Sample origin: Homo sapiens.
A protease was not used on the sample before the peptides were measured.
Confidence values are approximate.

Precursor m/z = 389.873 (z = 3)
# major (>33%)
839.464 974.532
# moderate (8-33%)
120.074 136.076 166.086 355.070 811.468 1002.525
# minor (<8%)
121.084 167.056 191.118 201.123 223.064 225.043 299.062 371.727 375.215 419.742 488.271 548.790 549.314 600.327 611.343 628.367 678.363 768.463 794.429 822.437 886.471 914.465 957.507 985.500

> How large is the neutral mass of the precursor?
1166.597 Da, calculated as (m/z − 1.00728) × 3.

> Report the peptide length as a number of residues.
Residue count: 9.

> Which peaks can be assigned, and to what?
{"166.09": "y(1) +F", "548.79": "y(8)(2+)", "375.22": "b(3) +AFR", "628.37": "b(5) +PR", "839.46": "b(7) +PN", "1002.53": "b(8) +Y", "611.34": "b(5)-NH3", "822.44": "b(7)-NH3", "985.50": "b(8)-NH3", "191.12": "a(2)", "811.47": "a(7)", "974.53": "a(8)", "136.08": "imm. Y"}

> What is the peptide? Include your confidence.
* AFRPRPNYF (confident, 99%)

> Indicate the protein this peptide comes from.
Ganglioside-induced differentiation-associated protein 1 (GDAP1, Q8TB36), residues 350 to 358.

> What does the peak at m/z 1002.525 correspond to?
The ion at m/z 1002.525 is b(8), corresponding to the first 8 residues (AFRPRPNY), charge 1+.

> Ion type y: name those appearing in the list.
y1 and y8.